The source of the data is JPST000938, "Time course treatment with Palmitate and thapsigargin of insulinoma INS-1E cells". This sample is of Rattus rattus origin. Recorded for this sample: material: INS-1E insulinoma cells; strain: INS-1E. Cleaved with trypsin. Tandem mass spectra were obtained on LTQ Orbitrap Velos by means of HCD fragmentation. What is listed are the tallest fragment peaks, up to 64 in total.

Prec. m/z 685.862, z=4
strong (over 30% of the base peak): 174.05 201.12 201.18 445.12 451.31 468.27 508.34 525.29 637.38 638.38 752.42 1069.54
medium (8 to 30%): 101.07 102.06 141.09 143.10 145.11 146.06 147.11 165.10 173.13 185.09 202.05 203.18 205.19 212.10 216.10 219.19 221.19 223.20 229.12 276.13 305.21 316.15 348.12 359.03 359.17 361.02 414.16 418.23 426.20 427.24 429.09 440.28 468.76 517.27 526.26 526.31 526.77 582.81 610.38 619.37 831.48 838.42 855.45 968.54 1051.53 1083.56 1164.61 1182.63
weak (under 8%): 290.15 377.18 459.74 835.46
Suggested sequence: (itraq8)-YGINTTDIFQTVDLW(diox)EGK(itraq8)
Certainty: probable
Modifications: an iTRAQ 8-plex tag on the N-terminus, dioxidation on W15 and an iTRAQ 8-plex tag on K18
Elemental formula: C110[13C]14H190N28[15N]2O39
From protein: Transgelin-2 (Tagln2, Q5XFX0)
What each peak is:
| m/z | ion |
|---|---|
| 101.07 | imm Q |
| 102.06 | imm E |
| 173.13 | int(TV-28) |
| 201.12 | int(TV) |
| 216.10 | int(NT) |
| 229.12 | int(DI) |
| 276.13 | int(FQ) |
| 305.21 | intact tag |
| 316.15 | int(TVD) |
| 348.12 | int(W(diox)E) |
| 359.17 | int(FQT-18) |
| 377.18 | int(FQT) |
| 440.28 | a1 |
| 451.31 | y1 |
| 468.27 | b1 |
| 508.34 | y2 |
| 525.29 | b2 |
| 582.81 | y7-18^2 |
| 610.38 | a3 |
| 619.37 | y3-18 |
| 637.38 | y3 |
| 638.38 | b3 |
| 752.42 | b4 |
| 835.46 | b5-18 |
| 838.42 | y4-17 |
| 855.45 | y4 |
| 968.54 | y5 |
| 1051.53 | b7-18 |
| 1069.54 | b7 |
| 1083.56 | y6 |
| 1164.61 | b8-18 |
| 1182.63 | b8 |